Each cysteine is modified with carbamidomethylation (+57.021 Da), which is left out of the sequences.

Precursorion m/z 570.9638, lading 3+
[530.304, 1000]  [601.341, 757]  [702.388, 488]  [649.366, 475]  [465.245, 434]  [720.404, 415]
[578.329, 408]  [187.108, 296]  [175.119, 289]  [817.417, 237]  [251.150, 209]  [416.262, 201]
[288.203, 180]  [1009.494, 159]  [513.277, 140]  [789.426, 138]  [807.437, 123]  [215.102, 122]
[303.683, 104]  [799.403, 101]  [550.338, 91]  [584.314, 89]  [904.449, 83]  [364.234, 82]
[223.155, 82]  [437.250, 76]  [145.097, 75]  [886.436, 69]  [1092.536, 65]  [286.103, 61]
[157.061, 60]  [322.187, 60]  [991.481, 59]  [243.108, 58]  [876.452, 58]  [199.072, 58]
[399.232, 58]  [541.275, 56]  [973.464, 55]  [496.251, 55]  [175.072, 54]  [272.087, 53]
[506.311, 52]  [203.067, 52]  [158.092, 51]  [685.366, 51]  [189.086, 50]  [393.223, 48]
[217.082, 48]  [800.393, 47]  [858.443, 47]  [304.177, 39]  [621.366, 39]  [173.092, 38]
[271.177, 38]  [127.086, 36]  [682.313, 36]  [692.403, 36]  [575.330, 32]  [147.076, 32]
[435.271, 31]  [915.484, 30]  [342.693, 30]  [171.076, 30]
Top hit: DVIHLAASSDTANQLR
Assignment confidence: high
Other possibilities: none in contention
Modifications: none | Calculated monoisotopic mass: 1709.8697 Da | Intensity explained: 92% | Bond coverage: 13 of 15 | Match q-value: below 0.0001 | Protein: Trk system potassium uptake protein TrkA (IGS65_000920, A0AAX1K2S7) | Species: Streptococcus mutans | Measured neutral mass: 1709.870 Da
Fragment annotation:
m/z 175.119: y1
m/z 288.203: y2
m/z 416.262: y3
m/z 530.304: y4
m/z 601.341: y5
m/z 702.388: y6
m/z 817.417: y7
m/z 904.449: y8
m/z 991.481: y9
m/z 215.102: b2
m/z 465.245: b4
m/z 578.329: b5
m/z 649.366: b6
m/z 720.404: b7
m/z 807.437: b8
m/z 1009.494: b10
m/z 158.092: y1-NH3
m/z 271.177: y2-NH3
m/z 399.232: y3-NH3
m/z 513.277: y4-NH3
m/z 584.314: y5-NH3
m/z 685.366: y6-NH3
m/z 342.693: y6-H2O^2+
m/z 799.403: y7-H2O
m/z 800.393: y7-NH3
m/z 886.436: y8-H2O
m/z 973.464: y9-H2O
m/z 789.426: b8-H2O
m/z 876.452: b9-H2O
m/z 1092.536: b11-H2O
m/z 187.108: a2
m/z 437.250: a4
m/z 550.338: a5
m/z 145.097: int(TA-CO)
m/z 147.076: int(SS-CO)
m/z 157.061: int(SS-H2O)
m/z 173.092: int(TA)
m/z 175.072: int(SS)
m/z 189.086: int(DT-CO)
m/z 199.072: int(DT-H2O)
m/z 203.067: int(SD)
m/z 217.082: int(DT)
m/z 223.155: int(IH-CO)
m/z 243.108: int(NQ)
m/z 251.150: int(IH)
m/z 322.187: int(HLA)
m/z 364.234: int(IHL)
m/z 393.223: int(HLAA)
m/z 435.271: int(IHLA)

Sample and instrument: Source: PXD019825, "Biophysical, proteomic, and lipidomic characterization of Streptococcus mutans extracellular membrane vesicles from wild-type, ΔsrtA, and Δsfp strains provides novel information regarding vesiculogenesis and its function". Sample: Streptococcus mutans serotype C. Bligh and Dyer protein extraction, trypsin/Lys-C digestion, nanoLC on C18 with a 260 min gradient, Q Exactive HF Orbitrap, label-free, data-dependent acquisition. Sample details: material: cytoplasmic membrane; medium: Terleckyj defined medium; genotype: wild type. Proteins were cut into peptides with trypsin. Instrument | Q Exactive HF.